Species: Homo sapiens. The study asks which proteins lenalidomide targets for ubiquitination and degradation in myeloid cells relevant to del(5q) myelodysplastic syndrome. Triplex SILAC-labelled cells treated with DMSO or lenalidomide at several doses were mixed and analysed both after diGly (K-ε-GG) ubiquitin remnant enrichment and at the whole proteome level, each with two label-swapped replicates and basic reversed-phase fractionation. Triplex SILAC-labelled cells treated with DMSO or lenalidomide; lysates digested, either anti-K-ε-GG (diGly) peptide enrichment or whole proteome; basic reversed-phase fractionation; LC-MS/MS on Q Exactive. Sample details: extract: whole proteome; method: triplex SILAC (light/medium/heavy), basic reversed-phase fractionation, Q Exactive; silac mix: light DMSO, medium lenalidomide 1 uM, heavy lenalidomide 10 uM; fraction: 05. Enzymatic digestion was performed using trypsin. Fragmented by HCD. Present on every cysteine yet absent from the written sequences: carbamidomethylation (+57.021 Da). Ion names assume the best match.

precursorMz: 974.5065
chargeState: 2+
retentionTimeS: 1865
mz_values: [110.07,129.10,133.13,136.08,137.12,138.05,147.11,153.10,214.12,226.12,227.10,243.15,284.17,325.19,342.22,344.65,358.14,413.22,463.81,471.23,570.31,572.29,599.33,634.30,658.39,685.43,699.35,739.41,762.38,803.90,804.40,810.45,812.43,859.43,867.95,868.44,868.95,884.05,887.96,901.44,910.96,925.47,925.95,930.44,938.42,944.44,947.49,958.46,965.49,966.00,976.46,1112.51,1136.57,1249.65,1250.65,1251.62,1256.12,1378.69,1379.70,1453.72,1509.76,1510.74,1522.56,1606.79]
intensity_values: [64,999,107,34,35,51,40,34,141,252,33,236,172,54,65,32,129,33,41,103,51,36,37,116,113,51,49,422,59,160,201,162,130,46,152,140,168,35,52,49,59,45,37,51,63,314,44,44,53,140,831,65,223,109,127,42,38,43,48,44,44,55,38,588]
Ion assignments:
- 147.11: y1 +K
- 284.17: y2 +H
- 413.22: y3 +E
- 739.41: y6 +PTK
- 810.45: y7 +A
- 1136.57: y9 +YY
- 1249.65: y10 +L
- 1378.69: y11 +E
- 1509.76: y12 +M
- 1606.79: y13 +P
- 803.90: y13²⁺
- 867.95: y14²⁺ +K
- 214.12: b2 +VN
- 342.22: b3 +K
- 570.31: b5 +PM
- 699.35: b6 +E
- 812.43: b7 +L
- 901.44: b15²⁺
- 129.10: y1-H2O
- 859.43: y14-NH3²⁺
- 325.19: b3-NH3
- 958.46: b8-NH3
- 965.49: parent-H2O²⁺
- 966.00: parent-NH3²⁺
- 358.14: internal PME
- 471.23: internal PMEL
- 634.30: internal PMELY
- 110.07: immonium H
- 136.08: immonium Y
- 804.40: y13²⁺+i
- 1250.65: y10+i
Match: VNKPMELYYAPTKEHK
Confidence: firm, 99%
Mods: none | Elemental formula: C89H138N22O25S | Precursor error: +3.1 ppm | Intensity explained: 59% | Bonds covered: 11 of 15 | Protein match: E3 ubiquitin-protein ligase RING2 (RNF2, Q99496) | Observed mass: 1946.998 Da | Residues the ladder does not order: V1-N2, P11-K13